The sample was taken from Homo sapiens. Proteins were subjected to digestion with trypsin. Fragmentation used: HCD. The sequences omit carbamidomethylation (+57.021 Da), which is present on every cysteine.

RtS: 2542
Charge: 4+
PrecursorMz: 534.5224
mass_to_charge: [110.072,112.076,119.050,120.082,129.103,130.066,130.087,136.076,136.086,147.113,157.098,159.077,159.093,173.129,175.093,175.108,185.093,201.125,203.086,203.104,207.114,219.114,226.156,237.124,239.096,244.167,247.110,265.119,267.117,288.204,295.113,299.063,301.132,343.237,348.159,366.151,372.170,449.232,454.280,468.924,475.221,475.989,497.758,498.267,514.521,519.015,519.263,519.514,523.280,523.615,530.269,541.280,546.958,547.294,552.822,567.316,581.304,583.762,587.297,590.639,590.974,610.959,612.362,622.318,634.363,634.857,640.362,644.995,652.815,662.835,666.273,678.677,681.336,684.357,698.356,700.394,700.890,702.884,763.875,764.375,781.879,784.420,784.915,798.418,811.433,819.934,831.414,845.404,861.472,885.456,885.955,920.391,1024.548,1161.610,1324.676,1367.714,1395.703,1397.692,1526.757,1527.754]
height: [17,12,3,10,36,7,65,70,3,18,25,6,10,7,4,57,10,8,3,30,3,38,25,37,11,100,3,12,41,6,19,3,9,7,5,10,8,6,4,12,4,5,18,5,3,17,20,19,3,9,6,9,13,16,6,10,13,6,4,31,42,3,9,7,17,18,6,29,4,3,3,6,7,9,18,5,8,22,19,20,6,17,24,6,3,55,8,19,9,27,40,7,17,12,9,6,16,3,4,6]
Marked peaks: immonium H at 110.072, immonium F at 120.082, y1-H2O at 129.103, y1-NH3 at 130.087, immonium Y at 136.076, y1 at 147.113, immonium W at 159.093, MA-CO internal at 175.093, a2 at 175.108, b2-H2O at 185.093, MA internal at 203.086, b2 at 203.104, y2-H2O at 226.156, TY-CO internal at 237.124, y2 at 244.167, TY-H2O internal at 247.110, TY internal at 265.119, YM-CO internal at 267.117, YM internal at 295.113, YH internal at 301.132, y3 at 343.237, b3-H2O at 348.159, YMA internal at 366.151, AYH internal at 372.170, y11^3+ at 468.924, y12^3+ at 523.280, prec-NH3^4+ at 530.269, y13^3+ at 546.958, y13^3+ M+1 at 547.294, y9^2+ at 552.822, y14^3+ at 590.639, y14^3+ M+1 at 590.974, y15^3+ at 644.995, y16^3+ at 678.677, y11^2+ at 702.884, y12^2+ at 784.420, y12^2+ M+1 at 784.915, y13^2+ at 819.934, y14^2+ at 885.456, y14^2+ M+1 at 885.955
What it could be:
* TTYMAYHYFRSKGWVPK	0.99
Formula: C102H143N25O24S | Monoisotopic mass: 2134.0459 Da | Matched intensity: 63% | Bond coverage: 10 of 16 | Organism: Homo sapiens | Observed mass: 2134.060 Da